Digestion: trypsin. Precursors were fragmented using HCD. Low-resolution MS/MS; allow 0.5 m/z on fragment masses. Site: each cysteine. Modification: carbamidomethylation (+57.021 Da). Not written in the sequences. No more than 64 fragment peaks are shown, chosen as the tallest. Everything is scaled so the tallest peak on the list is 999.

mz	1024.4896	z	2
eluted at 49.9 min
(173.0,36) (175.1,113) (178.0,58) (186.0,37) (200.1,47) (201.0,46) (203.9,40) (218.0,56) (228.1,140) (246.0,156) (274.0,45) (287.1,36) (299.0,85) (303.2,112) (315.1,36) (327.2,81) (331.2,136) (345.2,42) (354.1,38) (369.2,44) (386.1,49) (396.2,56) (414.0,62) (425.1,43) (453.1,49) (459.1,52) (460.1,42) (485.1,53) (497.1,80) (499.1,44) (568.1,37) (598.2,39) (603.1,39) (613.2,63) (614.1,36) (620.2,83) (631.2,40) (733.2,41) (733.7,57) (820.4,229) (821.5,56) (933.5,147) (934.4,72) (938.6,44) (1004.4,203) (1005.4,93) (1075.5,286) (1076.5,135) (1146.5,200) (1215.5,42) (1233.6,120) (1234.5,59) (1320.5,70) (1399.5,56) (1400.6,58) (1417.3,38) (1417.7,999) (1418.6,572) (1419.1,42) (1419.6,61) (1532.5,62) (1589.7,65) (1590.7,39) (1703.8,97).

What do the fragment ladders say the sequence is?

Since the precursor at m/z 1024.4896 has charge 2+, its neutral mass is 2046.965 Da.

y series, read from the C-terminus, starting from water plus a proton (19.018):
y1 175.1: +156.1 = R
y2 274.0: +98.9 = V
y3 331.2: +57.2 = G
y5 620.2: +289.0 = a gap (could be C(+57.02) + E, in either order)
y6 733.2: +113.0 = L/I
y7 820.4: +87.2 = S
y8 933.5: +113.1 = L/I
y9 1004.4: +70.9 = A
y10 1075.5: +71.1 = A
y11 1146.5: +71.0 = A
y12 1233.6: +87.1 = S
y13 1320.5: +86.9 = S
y14 1417.7: +97.2 = P
y15 1532.5: +114.8 = D
y16 1589.7: +57.2 = G
y17 1703.8: +114.1 = N
Gap between the last y ion and the whole peptide (MH+): 344.2 = residues left unassigned

b-ion ladder, read starting at the N-terminus, from a single proton (1.007):
b ion 246.0: +245.0 = a gap (could be M + N, in either order)
b ion 345.2: +99.2 = V
b ion 459.1: +113.9 = N
b ion 631.2: +172.1 = a gap (could be A + T, or D + G, in either order)

What the steps support is [gap 245.0]VNGDPSSAAALSL[gap 289.0]GVR; they leave the rest open. L is written for L/I.

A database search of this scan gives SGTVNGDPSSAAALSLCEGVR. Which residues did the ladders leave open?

- SGT: calculated 245.101, observed 245.0
- C[Carbamidomethyl]E: calculated 289.073, observed 289.0
Its calculated mass is 2046.964 Da, and the precursor gives 2046.965.

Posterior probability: 99%
Peak assignments: 175.1 (y1), 218.0 (a3), 228.1 (b3-H2O), 246.0 (b3), 274.0 (y2), 327.2 (b4-H2O), 331.2 (y3), 345.2 (b4), 459.1 (b5), 499.1 (b6-NH3), 613.2 (b7-H2O), 620.2 (y5), 631.2 (b7), 733.2 (y6), 820.4 (y7), 821.5 (y7 isotope), 933.5 (y8), 934.4 (y8 isotope), 1004.4 (y9), 1005.4 (y9 isotope), 1075.5 (y10), 1076.5 (y10 isotope), 1146.5 (y11), 1215.5 (y12-H2O), 1233.6 (y12), 1234.5 (y12 isotope), 1320.5 (y13), 1417.7 (y14), 1418.6 (y14 isotope), 1532.5 (y15), 1589.7 (y16), 1590.7 (y16 isotope), 1703.8 (y17)